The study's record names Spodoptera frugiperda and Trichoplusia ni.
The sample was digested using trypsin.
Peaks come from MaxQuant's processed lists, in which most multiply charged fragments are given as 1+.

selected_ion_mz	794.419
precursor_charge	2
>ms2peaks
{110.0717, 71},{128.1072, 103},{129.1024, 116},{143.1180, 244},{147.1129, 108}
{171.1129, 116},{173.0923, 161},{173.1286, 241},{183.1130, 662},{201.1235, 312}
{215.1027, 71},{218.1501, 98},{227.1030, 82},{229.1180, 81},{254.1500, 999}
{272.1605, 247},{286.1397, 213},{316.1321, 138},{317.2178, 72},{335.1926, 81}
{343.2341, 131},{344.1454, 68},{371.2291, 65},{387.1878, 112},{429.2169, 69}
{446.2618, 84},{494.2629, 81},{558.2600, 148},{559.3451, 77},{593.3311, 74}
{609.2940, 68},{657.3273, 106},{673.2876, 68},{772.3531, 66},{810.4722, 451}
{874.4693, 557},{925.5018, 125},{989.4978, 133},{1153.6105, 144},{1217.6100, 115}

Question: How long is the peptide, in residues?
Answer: Number of residues: 15.

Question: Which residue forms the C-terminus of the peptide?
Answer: Lysine, i.e. K.

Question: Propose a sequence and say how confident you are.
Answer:
- VTAVDLDPAM(+15.99)LEVAK (99%)

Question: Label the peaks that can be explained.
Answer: y1 147.11, y2 218.15, y3 317.22, y4 446.26, y5 559.35, y8 874.47, y9 989.50, y11 1217.61, b2 201.12, b3 272.16, b4 371.23, y1-H2O 129.10, y8-CH4SO 810.47, y9-CH4SO 925.50, y11-CH4SO 1153.61, b2-H2O 183.11, b3-H2O 254.15, a2 173.13, a4 343.23, int AV-CO 143.12, int AV 171.11, int TA 173.09, int VD 215.10, int DL 229.12, int AVD 286.14, int PAM(+15.99) 316.13, int DLD 344.15, int TAVD 387.19, int PAM(+15.99)L 429.22, int PAM(+15.99)LE 558.26, int PAM(+15.99)LEV 657.33